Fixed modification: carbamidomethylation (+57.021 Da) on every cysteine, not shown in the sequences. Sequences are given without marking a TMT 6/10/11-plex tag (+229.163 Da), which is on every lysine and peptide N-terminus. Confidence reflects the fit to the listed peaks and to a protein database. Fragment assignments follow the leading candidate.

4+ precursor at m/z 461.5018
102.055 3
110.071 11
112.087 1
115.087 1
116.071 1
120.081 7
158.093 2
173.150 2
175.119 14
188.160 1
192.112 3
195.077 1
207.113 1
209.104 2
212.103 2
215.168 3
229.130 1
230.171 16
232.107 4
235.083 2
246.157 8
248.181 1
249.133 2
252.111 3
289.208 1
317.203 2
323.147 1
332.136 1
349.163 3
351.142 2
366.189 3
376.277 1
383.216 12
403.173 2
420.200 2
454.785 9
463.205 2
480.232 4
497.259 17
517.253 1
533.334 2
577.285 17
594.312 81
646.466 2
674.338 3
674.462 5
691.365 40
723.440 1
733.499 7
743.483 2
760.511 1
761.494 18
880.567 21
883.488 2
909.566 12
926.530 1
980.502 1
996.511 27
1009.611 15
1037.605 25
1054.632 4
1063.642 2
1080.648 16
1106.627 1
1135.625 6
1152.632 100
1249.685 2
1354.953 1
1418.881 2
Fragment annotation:
  175.12 y1
  246.16 y2
  383.22 y3
  192.11 y3++
  497.26 y4
  249.13 y4++
  594.31 y5
  691.37 y6
  317.20 b1
  674.46 b2
  761.49 b3
  454.79 b4++
  1037.61 b5
  1152.63 b6
  1249.69 b7
  158.09 y1-NH3
  229.13 y2-NH3
  366.19 y3-NH3
  480.23 y4-NH3
  577.29 y5-NH3
  674.34 y6-NH3
  743.48 b3-H2O
  289.21 a1
  646.47 a2
  733.50 a3
  1009.61 a5
  209.10 int. HA
  212.10 int. PN
  252.11 int. NH
  323.15 int. NHA
  349.16 int. PNH
  420.20 int. PNHA
  517.25 int. PPNHA
  102.06 Imm-E
  110.07 Imm-H
  112.09 Imm-R-NH3
  120.08 Imm-F
  230.17 intact tag
First choice: SKSFEDPPNHAR
Probability: 0.99
Chemical formula: C75[13C]8H129N21[15N]2O24 | Share of listed intensity explained: 78% | Cleavages seen: 11 of 11 | Observed mass: 1841.978 Da | Order not fixed by the main ion series: none

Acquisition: This sample is of Homo sapiens origin. The sample: strain: iPSC line with NKX2-1 GFP and SFTPC tdTomato reporters; material: iPSC-derived alveolar epithelial type 2 cells; genotype: doxycycline-inducible KRAS G12D in AAVS1; extract: whole proteome; tmt mix: doxycycline vs vehicle. Protease used: trypsin. Acquired on Q Exactive HF-X. Multiply charged fragments may be listed at their singly charged m/z, since the data were charge-deconvoluted.